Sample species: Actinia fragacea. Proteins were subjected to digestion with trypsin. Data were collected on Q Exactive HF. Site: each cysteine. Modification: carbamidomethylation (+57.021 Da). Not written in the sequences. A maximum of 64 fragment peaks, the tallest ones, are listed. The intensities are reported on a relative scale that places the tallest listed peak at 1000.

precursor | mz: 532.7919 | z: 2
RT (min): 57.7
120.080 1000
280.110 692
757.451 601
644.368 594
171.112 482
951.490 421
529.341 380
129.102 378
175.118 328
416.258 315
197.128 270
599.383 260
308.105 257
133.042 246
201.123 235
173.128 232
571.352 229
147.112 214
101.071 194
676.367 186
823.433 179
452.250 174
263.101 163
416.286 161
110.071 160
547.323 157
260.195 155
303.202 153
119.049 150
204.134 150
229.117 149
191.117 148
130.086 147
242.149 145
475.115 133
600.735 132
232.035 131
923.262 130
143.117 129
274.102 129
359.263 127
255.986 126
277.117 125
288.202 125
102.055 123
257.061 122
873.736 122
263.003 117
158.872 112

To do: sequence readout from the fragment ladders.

The uncharged mass of the precursor at m/z 532.7919 (2+) is 1063.569 Da.

Here is the y series, read from the C-terminus and starting from water plus a proton (19.018):
y1 147.112: +128.094 = K
y2 204.134: +57.022 = G
y3 303.202: +99.068 = V
y4 416.286: +113.084 = L/I
y5 547.323: +131.037 = M
y6 676.367: +129.044 = E
y7 823.433: +147.066 = F
y 951.490: +128.057 = a gap consistent with Q, or A + G
From the last y ion to the whole peptide (MH+): 113.09 = L/I

Reading from the N-terminal end, the b series starts at a proton (1.007):
b2 171.112: +170.105 = a gap consistent with A + V, or G + L/I
b3 242.149: +71.037 = A

b 171.112 plus y 951.490 differs from the neutral mass plus two protons by 57.02 = G

The spectrum is assigned to LGAFEMLVGK, calculated mass 1063.574 Da. These steps cannot tell L from I.

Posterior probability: 99%
Identified fragments: 147.112 -> y_1; 204.134 -> y_2; 303.202 -> y_3; 416.286 -> y_4; 547.323 -> y_5; 676.367 -> y_6; 823.433 -> y_7; 951.490 -> y_9; 171.112 -> b_2; 242.149 -> b_3; 129.102 -> y_1-H2O; 130.086 -> y_1-NH3; 143.117 -> a_2; 102.055 -> E immonium; 120.080 -> F immonium